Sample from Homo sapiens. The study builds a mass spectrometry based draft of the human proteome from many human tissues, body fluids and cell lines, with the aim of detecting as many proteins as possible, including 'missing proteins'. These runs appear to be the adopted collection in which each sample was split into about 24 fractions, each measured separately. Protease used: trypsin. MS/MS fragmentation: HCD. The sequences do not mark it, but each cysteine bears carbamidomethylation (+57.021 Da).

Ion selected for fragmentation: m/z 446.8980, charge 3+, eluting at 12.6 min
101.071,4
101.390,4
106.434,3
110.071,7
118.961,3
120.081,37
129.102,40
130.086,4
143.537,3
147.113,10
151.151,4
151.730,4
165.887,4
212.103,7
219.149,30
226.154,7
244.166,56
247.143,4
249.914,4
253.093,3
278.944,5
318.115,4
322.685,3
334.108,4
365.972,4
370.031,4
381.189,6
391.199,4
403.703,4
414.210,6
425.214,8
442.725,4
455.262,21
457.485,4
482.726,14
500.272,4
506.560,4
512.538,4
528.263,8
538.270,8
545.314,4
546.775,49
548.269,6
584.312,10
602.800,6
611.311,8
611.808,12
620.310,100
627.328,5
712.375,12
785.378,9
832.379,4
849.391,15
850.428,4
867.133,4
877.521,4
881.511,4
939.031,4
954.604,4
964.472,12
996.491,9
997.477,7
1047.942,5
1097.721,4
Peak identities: y1 at 147.11 | y2 at 244.17 | y4 at 455.26 | y5 at 584.31 | y6 at 712.38 | y7²⁺ at 425.21 | y8²⁺ at 482.73 | y9²⁺ at 546.78 | y10²⁺ at 620.31 | b2 at 247.14 | b5 at 627.33 | b7²⁺ at 442.73 | b9²⁺ at 548.27 | y1-H2O at 129.10 | y1-NH3 at 130.09 | y2-H2O at 226.15 | y7-NH3 at 832.38 | y9-NH3²⁺ at 538.27 | y10-H2O²⁺ at 611.31 | y10-NH3²⁺ at 611.81 | a2 at 219.15 | int PN at 212.10 | int DH at 253.09 | int KDH at 381.19 | int FKD at 391.20 | Q immonium at 101.07 | H immonium at 110.07 | F immonium at 120.08
Call: VFKDHQEPNPK
Confidence: high
PTMs: none | Mass error: -0.5 ppm | Share of listed intensity explained: 73% | Species: Homo sapiens | Precursor neutral mass: 1337.672 Da | Residues whose order the peaks leave open: P8-N9